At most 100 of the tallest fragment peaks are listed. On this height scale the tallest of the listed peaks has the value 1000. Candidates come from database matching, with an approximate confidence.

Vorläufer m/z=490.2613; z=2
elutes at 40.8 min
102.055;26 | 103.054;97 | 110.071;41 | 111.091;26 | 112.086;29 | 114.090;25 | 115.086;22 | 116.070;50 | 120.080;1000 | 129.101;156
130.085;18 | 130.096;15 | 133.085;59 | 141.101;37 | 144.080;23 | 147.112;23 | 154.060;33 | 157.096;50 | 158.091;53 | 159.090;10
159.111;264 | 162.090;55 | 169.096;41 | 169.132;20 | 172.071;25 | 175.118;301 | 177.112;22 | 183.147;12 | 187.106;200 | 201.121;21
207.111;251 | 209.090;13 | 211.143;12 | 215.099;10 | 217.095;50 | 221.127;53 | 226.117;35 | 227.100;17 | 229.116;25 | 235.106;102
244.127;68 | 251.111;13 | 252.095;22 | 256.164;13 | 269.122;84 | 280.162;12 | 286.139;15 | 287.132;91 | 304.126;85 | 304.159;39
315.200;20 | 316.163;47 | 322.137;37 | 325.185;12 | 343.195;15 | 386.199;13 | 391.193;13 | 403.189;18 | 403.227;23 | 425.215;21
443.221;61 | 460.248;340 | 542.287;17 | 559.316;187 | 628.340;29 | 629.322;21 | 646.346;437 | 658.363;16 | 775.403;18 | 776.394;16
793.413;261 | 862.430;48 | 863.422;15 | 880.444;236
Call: VSFSVGVER (confidence 99%)
Calculated monoisotopic mass: 978.5134 Da | Precursor mass error: -5.5 ppm | Matched intensity: 84% | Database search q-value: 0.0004 | Order not fixed by the main ion series: none
Peak identities:
175.118: y1 +R
304.159: y2 +E
403.227: y3 +V
460.248: y4 +G
559.316: y5 +V
280.162: y5²⁺
646.346: y6 +S
793.413: y7 +F
880.444: y8 +S
187.106: b2 +VS
158.091: y1-NH3
287.132: y2-NH3
386.199: y3-NH3
443.221: y4-NH3
542.287: y5-NH3
628.340: y6-H2O
629.322: y6-NH3
775.403: y7-H2O
776.394: y7-NH3
862.430: y8-H2O
863.422: y8-NH3
169.096: b2-H2O
316.163: b3-H2O
159.111: a2
129.101: int(VG-CO)
157.096: int(VG)
201.121: int(VE-CO)
207.111: int(SF-CO)
217.095: int(SF-H2O)
226.117: int(SVG-H2O)
229.116: int(VE)
235.106: int(SF)
244.127: int(SVG)
256.164: int(VGV)
286.139: int(GVE)
304.126: int(SFS-H2O)
322.137: int(SFS)
343.195: int(SVGV)
391.193: int(FSVG)
102.055: Imm-E
112.086: Imm-R-NH3
120.080: Imm-F

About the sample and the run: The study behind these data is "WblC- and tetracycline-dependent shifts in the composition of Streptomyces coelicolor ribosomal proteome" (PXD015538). The sample was obtained from Streptomyces coelicolor A3(2). The study tests whether the antibiotic-responsive transcription factor WblC (WhiB7) changes the protein composition of ribosomes during tetracycline stress in Streptomyces coelicolor. 70S ribosome fractions from untreated wild type, tetracycline-treated wild type and tetracycline-treated ΔwblC cells were compared by label-free quantitative proteomics. Experimental condition: strain: A3(2); material: 70S ribosome fraction; genotype: wblC deletion mutant; treatment: tetracycline; dose: 0.25 µg/ml; time: 2 h. The protease here was trypsin. MS2 spectra: HCD, acquired on Q Exactive.